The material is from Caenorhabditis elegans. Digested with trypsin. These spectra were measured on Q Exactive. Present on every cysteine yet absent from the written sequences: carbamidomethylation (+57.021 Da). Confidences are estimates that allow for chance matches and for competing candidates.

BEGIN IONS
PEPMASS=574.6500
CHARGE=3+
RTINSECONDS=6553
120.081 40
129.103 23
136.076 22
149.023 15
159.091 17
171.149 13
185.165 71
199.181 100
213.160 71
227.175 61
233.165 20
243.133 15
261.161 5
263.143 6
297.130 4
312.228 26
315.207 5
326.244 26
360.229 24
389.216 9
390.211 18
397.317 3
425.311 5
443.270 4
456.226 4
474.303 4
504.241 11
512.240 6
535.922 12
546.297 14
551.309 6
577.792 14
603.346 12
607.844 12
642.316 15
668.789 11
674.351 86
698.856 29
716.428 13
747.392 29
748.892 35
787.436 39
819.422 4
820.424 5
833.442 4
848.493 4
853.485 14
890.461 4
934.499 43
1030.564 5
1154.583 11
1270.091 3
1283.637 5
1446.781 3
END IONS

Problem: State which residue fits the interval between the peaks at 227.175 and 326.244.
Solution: The gap comes to 99.069. The residue that fits is valine (V), residue mass 99.068.

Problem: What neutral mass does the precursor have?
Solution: Result 1720.928 Da; calc: (m/z − 1.00728) × 3.

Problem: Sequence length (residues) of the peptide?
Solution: 15 amino acid residues.

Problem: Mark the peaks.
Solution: [(199.181, "a2+"), (227.175, "b2+"), (326.244, "b3+"), (474.303, "y4+"), (577.792, "y10++"), (603.346, "y5+"), (642.316, "y11++"), (698.856, "y12++"), (716.428, "y6+"), (853.485, "y7+"), (1154.583, "y10+"), (1283.637, "y11+")]

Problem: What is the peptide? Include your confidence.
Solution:
1. IIVLEDGEHLESVIR - firm